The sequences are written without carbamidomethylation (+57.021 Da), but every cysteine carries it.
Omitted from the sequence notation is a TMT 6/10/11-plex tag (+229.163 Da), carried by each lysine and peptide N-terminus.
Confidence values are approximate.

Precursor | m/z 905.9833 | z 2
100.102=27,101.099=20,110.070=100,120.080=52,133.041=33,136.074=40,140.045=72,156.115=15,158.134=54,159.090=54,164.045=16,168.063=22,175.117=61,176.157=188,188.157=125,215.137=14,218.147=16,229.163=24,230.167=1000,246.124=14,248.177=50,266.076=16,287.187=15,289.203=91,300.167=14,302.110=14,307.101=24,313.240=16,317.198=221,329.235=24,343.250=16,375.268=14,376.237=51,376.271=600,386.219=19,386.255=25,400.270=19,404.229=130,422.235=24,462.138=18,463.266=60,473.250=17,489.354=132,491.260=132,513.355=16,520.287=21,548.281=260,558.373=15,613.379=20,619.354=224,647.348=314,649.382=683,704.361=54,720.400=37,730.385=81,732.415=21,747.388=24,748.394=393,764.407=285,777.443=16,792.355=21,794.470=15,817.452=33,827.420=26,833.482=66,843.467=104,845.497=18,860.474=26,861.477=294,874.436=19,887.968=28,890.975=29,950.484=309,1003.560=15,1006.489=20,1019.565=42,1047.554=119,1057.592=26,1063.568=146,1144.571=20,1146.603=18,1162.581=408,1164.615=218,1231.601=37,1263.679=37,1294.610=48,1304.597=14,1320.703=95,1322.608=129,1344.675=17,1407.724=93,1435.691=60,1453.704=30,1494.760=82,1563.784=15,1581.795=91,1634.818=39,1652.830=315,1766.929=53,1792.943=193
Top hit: SSSGVTLWDCIK (confidence 0.99)
Error: -9.9 ppm
Intensity explained: 76%
Bond coverage: 11 of 11
Neutral mass: 1809.952 Da
Order not shown by the fragments: none
Peak labels: 376.271 is y1, 489.354 is y2, 649.382 is y3, 764.407 is y4, 950.484 is y5, 1063.568 is y6, 1164.615 is y7, 1263.679 is y8, 1320.703 is y9, 1407.724 is y10, 1494.760 is y11, 317.198 is b1, 404.229 is b2, 491.260 is b3, 548.281 is b4, 647.348 is b5, 748.394 is b6, 861.477 is b7, 1047.554 is b8, 1162.581 is b9, 1322.608 is b10, 1435.691 is b11, 747.388 is y4-17, 1146.603 is y7-18, 386.219 is b2-18, 473.250 is b3-18, 730.385 is b6-18, 843.467 is b7-18, 1144.571 is b9-18, 1304.597 is b10-18, 289.203 is a1, 376.237 is a2, 463.266 is a3, 520.287 is a4, 619.354 is a5, 720.400 is a6, 833.482 is a7, 1019.565 is a8, 1294.610 is a10, 215.137 is internal TL, 300.167 is internal LW, 302.110 is internal WD, 462.138 is internal WDC, 133.041 is C(cam) immonium, 159.090 is W immonium, 230.167 is whole tag

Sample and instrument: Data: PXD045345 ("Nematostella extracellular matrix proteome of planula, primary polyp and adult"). The sample analysed here came from Nematostella vectensis. The sample: material: decellularized mesoglea (extracellular matrix). The sample was digested using trypsin. Acquisition was done on Q Exactive.